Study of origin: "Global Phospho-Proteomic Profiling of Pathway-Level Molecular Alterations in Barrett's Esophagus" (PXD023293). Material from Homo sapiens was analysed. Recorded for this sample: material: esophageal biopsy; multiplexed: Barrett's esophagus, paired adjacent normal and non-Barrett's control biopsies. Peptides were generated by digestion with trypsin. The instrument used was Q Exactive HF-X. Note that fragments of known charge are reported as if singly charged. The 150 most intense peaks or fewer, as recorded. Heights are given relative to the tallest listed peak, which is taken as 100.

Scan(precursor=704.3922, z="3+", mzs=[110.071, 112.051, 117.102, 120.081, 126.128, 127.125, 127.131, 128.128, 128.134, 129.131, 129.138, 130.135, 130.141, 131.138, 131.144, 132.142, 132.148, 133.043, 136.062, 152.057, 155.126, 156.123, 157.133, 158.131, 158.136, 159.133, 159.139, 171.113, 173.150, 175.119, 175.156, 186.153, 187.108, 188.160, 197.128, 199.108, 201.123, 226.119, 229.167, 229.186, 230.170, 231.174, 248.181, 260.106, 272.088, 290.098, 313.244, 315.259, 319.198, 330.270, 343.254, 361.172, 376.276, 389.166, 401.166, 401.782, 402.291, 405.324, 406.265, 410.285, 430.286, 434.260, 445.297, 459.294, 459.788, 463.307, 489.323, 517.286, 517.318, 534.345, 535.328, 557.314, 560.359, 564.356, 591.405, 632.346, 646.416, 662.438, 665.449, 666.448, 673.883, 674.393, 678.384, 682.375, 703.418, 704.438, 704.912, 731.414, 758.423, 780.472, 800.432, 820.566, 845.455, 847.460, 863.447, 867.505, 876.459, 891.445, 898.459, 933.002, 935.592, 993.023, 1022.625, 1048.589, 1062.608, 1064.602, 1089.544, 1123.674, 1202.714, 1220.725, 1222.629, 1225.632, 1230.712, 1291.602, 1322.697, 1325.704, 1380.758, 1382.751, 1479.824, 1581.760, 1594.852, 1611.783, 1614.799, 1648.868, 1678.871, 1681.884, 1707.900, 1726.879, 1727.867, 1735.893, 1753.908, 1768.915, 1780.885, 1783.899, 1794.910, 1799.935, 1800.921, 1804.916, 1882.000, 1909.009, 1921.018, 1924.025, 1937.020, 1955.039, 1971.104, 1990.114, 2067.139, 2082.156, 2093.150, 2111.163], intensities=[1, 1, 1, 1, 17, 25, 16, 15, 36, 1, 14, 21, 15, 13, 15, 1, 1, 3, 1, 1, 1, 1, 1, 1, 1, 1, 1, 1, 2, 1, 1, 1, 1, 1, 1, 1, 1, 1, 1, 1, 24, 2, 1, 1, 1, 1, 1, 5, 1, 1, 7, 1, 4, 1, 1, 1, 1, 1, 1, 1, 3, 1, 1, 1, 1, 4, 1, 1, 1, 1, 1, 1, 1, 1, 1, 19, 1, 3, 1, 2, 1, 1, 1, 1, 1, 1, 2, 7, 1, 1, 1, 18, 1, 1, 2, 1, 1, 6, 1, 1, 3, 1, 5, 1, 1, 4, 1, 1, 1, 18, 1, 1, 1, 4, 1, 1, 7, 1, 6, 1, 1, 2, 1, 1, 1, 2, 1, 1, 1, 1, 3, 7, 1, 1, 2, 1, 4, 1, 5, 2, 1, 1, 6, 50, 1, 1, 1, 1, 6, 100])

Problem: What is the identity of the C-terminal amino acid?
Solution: K, lysine.

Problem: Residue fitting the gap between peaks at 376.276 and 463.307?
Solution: The two peaks differ by 87.031; this matches serine (S), residue mass 87.032.

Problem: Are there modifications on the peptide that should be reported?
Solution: Yes, it carries a TMT 6/10/11-plex tag on the N-terminus, carbamidomethylation on C6, a TMT 6/10/11-plex tag on K11 and a TMT 6/10/11-plex tag on K13.

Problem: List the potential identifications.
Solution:
1. (+229.16)-LSSDVC(+57.02)PTSDK(+229.16)SK(+229.16)	99%

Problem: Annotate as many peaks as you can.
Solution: reporter (126.128), reporter (127.125), reporter (127.131), reporter (128.128), reporter (128.134), reporter (129.131), reporter (129.138), reporter (130.135), reporter (130.141), reporter (131.138), reporter (131.144), reporter 13C (132.142), reporter 13C (132.148), Imm-C(cam) (133.043), cleaved tag (230.170), cleaved tag 13C (231.174), internal SSD-18 (272.088), internal SSD (290.098), a1 (315.259), b1 (343.254), y1 (376.276), internal SSDV (389.166), internal PTSD (401.166), y3-18^2 (401.782), a2 (402.291), b2 (430.286), y2-18 (445.297), y4-18^2 (459.294), y4-17^2 (459.788), y2 (463.307), a3 (489.323), b3 (517.318), b4 (632.346), y8-17^2 (682.375), a5 (703.418), b5 (731.414), internal PTSDK(+229.16) (758.423), y3 (820.566), internal PTSDK(+229.16)S (845.455), a6 (863.447), b6 (891.445), y4 (935.592), y5 (1022.625), b8 (1089.544), y6 (1123.674), y7-18 (1202.714), y7 (1220.725), b10 (1291.602), y8 (1380.758), y9 (1479.824), y10 (1594.852), b11 (1648.868), y11 (1681.884), a12 (1707.900), b12 (1735.893), y12 (1768.915), parent (2111.163)

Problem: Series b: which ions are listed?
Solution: b1, b2, b3, b4, b5, b6, b8, b10, b11 and b12.

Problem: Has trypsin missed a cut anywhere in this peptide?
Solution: 1: after K11.

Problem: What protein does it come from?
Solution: Cation-independent mannose-6-phosphate receptor (IGF2R, P11717), residues 1265 to 1277.

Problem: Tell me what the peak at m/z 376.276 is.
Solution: m/z 376.276 is labelled y1, which refers to the last residue (K), charge 1+.